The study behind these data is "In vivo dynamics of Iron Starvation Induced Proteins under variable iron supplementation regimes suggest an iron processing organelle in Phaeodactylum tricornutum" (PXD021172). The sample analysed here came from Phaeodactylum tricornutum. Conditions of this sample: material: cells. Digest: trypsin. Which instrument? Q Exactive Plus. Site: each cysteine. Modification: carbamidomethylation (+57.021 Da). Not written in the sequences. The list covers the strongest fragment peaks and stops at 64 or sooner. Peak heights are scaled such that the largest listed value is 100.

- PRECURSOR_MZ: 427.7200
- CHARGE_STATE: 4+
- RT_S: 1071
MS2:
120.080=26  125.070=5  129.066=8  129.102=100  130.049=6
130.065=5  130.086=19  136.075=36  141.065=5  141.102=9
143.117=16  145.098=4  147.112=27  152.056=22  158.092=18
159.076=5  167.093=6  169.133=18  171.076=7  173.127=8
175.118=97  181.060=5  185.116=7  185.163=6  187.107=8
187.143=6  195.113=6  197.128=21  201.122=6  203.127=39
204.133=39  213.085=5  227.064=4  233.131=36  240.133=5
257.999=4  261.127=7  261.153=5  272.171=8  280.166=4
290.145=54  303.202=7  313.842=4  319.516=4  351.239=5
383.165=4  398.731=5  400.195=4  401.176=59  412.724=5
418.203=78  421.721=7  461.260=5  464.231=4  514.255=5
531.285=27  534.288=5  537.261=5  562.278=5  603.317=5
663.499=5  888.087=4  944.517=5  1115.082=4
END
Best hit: M(ox)IKVDKESTELQDR
ID confidence: 99%
Intensity explained: 43%
Protein: Heat shock protein Hsp90 (HSP90, B7GEF7)
Species: Phaeodactylum tricornutum
Peak identities: {"y1+": 175.118, "y2+": 290.145, "y3+": 418.203, "y4+": 531.285, "b2+": 261.127, "b3++": 195.113, "b5+": 603.317, "y1-NH3+": 158.092, "y3-H2O+": 400.195, "y3-NH3+": 401.176, "y4-NH3+": 514.255, "b2-CH4SO+": 197.128, "b7-H2O++": 421.721, "a2+": 233.131}